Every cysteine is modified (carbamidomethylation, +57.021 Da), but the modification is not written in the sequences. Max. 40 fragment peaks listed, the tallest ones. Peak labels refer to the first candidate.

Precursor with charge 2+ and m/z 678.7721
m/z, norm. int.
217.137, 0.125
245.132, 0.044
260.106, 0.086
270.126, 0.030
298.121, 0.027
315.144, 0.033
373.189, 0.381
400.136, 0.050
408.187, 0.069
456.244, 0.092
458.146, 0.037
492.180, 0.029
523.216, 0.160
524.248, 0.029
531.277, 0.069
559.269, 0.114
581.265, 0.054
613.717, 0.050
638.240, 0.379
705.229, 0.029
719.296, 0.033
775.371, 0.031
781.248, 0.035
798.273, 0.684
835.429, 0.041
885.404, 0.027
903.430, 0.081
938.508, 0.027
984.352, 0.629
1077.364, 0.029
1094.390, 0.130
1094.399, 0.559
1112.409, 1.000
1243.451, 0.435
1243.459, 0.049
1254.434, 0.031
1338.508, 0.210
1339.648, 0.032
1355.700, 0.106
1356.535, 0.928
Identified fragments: 408.187 is y3, 523.216 is y4, 638.240 is y5, 798.273 is y6, 984.352 is y7, 1112.409 is y8, 1243.451 is y9, 245.132 is b2, 373.189 is b3, 559.269 is b4, 719.296 is b5, 781.248 is y6-NH3, 1094.399 is y8-H2O, 613.717 is y9-NH3^2, 217.137 is a2, 531.277 is a4, 1356.535 is p, 260.106 is internal MQ, 315.144 is internal QW
Interpretation: LMQWCDDCTK
Posterior probability: 99%
Modifications: only the fixed ones | Elemental formula: C55H85N15O19S3 | Theoretical neutral mass: 1355.5308 Da | Error: -0.9 ppm | Share of listed intensity explained: 83% | Bond coverage: 7 of 9 | Order not fixed by the main ion series: C8-K10

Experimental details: The sample material stems from Akkermansia muciniphila ATCC BAA-835. Sample details: strain: ATCC BAA-835; treatment: monoculture; medium: BHI base medium; material: cell pellet; time: 24 h. Peptides were produced with trypsin as the protease. The measurements were made on timsTOF Pro.